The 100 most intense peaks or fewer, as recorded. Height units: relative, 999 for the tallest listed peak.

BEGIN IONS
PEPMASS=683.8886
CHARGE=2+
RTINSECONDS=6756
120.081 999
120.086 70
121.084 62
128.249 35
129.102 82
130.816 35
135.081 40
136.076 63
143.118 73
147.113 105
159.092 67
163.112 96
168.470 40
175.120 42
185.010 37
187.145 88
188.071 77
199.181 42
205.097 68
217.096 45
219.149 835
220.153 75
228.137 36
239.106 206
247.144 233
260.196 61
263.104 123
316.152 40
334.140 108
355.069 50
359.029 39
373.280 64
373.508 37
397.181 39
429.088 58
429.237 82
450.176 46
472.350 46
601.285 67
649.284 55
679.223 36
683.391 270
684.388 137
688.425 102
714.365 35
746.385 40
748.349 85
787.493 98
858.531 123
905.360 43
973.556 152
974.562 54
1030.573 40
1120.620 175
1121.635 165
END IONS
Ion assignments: 147.113 y(1)+, 260.196 y(2)+, 373.280 y(3)+, 472.350 y(4)+, 688.425 y(6)+, 787.493 y(7)+, 858.531 y(8)+, 973.556 y(9)+, 1120.620 y(10)+, 247.144 b(2)+, 129.102 y(1)-H2O+, 219.149 a(2)+, 263.104 internal FD, 316.152 internal VTD, 334.140 internal FDA, 429.237 internal TDVI, 120.081 immonium F, 121.084 immonium F M+1, 220.153 a(2)+ M+1, 974.562 y(9)+ M+1
Shortlist:
1) FVFDAVTDVIIK (strong, 90%)
Formula: C66H103N13O18
Error: +6.0 ppm
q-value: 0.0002
Neutral mass: 1365.763 Da
Peptide ends: one end was not made by the enzyme

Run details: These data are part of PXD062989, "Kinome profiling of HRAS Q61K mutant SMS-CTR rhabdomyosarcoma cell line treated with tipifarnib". Biological source: Homo sapiens. Experimental condition: strain: SMS-CTR; material: rhabdomyosarcoma cell line; genotype: HRAS Q61K mutant; extract: multiplexed kinase inhibitor bead enrichment. Digestion was done with trypsin. Fragmentation was carried out by HCD, with Q Exactive HF as the instrument.